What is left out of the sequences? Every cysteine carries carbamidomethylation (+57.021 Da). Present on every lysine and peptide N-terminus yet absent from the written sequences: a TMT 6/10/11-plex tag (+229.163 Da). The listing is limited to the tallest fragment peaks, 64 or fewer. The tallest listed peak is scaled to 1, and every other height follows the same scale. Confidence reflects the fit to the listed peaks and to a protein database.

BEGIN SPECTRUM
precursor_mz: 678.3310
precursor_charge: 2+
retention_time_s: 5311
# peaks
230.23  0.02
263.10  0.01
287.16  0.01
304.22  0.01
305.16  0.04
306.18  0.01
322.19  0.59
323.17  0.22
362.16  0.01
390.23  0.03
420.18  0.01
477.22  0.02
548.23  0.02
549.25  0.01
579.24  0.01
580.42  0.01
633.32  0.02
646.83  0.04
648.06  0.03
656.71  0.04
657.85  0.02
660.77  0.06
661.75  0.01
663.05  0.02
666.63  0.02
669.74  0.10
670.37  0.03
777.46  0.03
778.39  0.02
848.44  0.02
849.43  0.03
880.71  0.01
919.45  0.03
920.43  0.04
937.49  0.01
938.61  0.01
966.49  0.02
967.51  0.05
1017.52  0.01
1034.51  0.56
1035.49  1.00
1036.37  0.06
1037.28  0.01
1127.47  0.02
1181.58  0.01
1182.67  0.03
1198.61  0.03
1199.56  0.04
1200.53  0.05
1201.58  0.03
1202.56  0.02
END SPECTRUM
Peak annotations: 322.19 -> y2+ +FR; 966.49 -> y9+; 390.23 -> b1+ +C; 548.23 -> b3+ +SA; 777.46 -> b5+ +QT; 848.44 -> b6+ +A; 919.45 -> b7+ +A; 1034.51 -> b8+ +D; 1181.58 -> b9+ +F; 305.16 -> y2-NH3+
Ranking: {"CSAQTAADFR": "99%"}
Chemical formula: C53[13C]4H91N16[15N]O19S
Calculated mass: 1354.6502 Da
Precursor error: -2.1 ppm
Explained intensity: 38%
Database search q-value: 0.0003
Protein match: Peroxisomal acyl-coenzyme A oxidase 2 (Acox2, P97562)
Observed mass: 1354.647 Da
Residues whose order the peaks leave open: S2-A3, Q4-T5

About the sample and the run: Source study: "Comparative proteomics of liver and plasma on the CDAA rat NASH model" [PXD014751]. The analysed material came from Rattus norvegicus. Sample details: strain: Han Wistar (RjHan:WI); time: 12 weeks on diet; diet: CDAA and CSAA animals mixed in one TMT plex. For digestion, trypsin was used. Fragment spectra were generated by CID and measured on Orbitrap Fusion Lumos. Expect fragment mass errors of up to 0.5 m/z.